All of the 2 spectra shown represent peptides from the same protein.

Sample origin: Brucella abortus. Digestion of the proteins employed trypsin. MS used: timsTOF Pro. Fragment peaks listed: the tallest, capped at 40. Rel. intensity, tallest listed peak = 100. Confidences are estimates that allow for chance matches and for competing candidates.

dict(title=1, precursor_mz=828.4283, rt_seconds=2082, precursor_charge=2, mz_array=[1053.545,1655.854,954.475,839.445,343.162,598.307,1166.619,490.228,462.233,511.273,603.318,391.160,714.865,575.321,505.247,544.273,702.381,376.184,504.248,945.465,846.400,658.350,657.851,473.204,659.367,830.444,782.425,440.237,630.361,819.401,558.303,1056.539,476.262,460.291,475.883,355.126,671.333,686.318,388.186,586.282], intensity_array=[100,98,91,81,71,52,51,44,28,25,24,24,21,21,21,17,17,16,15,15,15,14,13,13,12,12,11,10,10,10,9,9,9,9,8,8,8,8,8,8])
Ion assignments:
  343.16 b3
  376.18 int. DFI
  391.16 int. QDF
  440.24 y4
  462.23 a4
  473.20 b4-NH3
  490.23 b4
  504.25 int. QDFI
  511.27 y5
  575.32 a5
  586.28 b5-NH3
  598.31 y6
  603.32 b5
  702.38 b6
  714.87 y14++
  782.43 y8
  839.45 y9
  945.47 b9
  954.48 y10
  1053.55 y11
  1166.62 y12
  1655.85 p
Suggested sequence: VQDFIVDGALSAGHAR
Probability correct: 0.99

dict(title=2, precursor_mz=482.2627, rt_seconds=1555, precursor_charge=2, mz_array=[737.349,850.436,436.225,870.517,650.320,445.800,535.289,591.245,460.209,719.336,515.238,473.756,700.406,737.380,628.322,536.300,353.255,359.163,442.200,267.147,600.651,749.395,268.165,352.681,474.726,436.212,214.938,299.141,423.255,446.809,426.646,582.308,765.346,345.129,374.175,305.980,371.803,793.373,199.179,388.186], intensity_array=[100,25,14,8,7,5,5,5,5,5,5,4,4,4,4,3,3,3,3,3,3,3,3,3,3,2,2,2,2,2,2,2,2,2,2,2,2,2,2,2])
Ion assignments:
  199.18 a2
  436.23 y4
  473.76 p-NH3++
  535.29 y5
  650.32 y6
  719.34 y7-H2O
  737.35 y7
  850.44 y8
Suggested sequence: LLSDVTGMK
Probability correct: 0.99

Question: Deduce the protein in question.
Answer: ParB, chromosome partitioning protein ParB (parB, Q57AK0).

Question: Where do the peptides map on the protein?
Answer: VQDFIVDGALSAGHAR (180-195), LLSDVTGMK (254-262).

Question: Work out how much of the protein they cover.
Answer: 25 of 293 residues, which is 9%.